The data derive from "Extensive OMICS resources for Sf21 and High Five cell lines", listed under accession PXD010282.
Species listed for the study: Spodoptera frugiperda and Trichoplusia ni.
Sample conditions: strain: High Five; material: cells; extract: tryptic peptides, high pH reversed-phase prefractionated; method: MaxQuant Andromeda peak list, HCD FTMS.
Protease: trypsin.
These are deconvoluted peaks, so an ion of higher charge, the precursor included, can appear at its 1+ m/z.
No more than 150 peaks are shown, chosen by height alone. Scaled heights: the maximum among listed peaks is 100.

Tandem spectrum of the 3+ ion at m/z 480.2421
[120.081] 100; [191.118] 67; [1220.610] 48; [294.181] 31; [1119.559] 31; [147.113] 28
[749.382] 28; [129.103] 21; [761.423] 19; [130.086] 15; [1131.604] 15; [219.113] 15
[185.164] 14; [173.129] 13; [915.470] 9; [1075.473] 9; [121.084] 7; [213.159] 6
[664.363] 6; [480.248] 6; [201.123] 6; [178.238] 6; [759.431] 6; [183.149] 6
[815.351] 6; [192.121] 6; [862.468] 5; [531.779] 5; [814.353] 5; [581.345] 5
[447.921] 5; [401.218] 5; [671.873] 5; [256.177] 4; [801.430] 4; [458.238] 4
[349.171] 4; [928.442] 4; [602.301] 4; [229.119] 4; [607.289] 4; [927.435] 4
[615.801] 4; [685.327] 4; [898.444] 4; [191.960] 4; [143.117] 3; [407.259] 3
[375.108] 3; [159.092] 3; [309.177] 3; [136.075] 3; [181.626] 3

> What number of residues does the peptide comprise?
The peptide has 12 residues.

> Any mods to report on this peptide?
Modifications to report: none.

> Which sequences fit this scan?
AFTGFNHQELFK
Match confidence: firm
Runners-up: n/a

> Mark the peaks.
120.081 (immonium F), 191.118 (a2), 1220.610 (y10), 294.181 (y2), 1119.559 (y9), 147.113 (y1), 129.103 (y1-H2O), 130.086 (y1-NH3), 219.113 (b2), 915.470 (y7), 121.084 (immonium F M+1), 664.363 (y5), 192.121 (a2 M+1), 531.779 (y8^2), 401.218 (y6^2), 801.430 (y6), 458.238 (y7^2), 602.301 (y10-NH3^2), 898.444 (y7-NH3), 407.259 (y3)